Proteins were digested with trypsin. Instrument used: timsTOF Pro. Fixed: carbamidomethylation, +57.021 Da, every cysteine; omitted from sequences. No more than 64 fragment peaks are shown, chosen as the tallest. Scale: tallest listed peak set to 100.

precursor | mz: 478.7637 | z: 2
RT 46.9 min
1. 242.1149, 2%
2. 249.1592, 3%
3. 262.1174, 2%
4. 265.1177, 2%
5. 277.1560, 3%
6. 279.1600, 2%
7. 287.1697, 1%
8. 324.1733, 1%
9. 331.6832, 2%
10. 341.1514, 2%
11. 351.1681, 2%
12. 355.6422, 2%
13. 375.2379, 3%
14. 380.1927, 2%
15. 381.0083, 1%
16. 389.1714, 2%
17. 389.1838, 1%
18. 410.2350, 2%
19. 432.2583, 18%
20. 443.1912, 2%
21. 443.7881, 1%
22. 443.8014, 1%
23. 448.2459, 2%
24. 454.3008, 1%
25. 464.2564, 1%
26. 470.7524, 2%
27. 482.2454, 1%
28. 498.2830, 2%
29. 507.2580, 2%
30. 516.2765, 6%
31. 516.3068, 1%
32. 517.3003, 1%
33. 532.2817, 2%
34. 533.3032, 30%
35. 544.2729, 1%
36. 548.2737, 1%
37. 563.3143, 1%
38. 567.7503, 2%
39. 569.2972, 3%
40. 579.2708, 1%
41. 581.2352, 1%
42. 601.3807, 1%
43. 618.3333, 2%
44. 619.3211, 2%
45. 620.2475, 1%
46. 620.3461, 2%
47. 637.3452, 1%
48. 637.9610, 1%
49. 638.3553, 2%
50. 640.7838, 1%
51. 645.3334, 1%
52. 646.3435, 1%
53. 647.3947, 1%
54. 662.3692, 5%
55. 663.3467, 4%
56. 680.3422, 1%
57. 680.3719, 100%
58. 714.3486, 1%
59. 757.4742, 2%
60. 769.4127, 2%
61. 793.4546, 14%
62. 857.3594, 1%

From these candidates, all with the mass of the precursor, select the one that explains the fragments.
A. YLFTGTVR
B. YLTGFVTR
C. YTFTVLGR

The peptide is YLFTGTVR (A). b and y ions matched in the spectrum: 6 for A, 4 for B and 2 for C.

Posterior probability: 99%
Identified fragments:
mz,ion
680.3719,y6
533.3032,y5
432.2583,y4
793.4546,y7
516.2765,y5-NH3
662.3692,y6-H2O
663.3467,y6-NH3
277.1560,b2
249.1592,a2
375.2379,y3
331.6832,y6-H2O++
507.2580,b4-H2O